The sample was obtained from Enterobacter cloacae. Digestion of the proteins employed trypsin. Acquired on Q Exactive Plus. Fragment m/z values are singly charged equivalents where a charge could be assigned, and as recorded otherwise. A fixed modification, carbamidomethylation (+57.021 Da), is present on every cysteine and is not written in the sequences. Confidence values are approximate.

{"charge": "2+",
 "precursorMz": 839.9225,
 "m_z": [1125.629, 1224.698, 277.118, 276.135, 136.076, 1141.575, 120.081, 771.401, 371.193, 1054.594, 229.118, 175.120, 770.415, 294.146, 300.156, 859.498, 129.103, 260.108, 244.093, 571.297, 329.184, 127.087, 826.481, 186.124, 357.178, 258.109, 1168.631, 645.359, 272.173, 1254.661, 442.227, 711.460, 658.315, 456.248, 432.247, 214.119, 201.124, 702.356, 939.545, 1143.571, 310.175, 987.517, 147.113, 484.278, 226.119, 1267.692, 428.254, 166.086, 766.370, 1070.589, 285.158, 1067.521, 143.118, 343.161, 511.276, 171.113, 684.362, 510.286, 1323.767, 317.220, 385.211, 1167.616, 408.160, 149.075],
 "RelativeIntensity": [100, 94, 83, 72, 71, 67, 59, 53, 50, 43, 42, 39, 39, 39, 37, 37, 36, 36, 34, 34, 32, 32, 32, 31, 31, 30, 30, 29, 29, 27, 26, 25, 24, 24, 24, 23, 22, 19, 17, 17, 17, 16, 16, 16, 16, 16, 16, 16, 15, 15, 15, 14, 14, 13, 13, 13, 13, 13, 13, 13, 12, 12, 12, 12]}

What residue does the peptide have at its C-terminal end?
The residue is phenylalanine (F).

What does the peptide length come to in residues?
It has 15 residues.

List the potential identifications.
  IDAALAEKEAELMQF: 0.99

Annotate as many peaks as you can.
[(120.081, "immonium F"), (166.086, "y1"), (201.124, "a2"), (229.118, "b2"), (258.109, "internal DAA"), (276.135, "y2-18"), (277.118, "y2-17"), (294.146, "y2"), (300.156, "b3"), (329.184, "internal AEK"), (371.193, "b4"), (385.211, "internal ALAE"), (408.160, "y3-17"), (484.278, "b5"), (571.297, "b11^2"), (684.362, "b7"), (1141.575, "b11"), (1254.661, "b12")]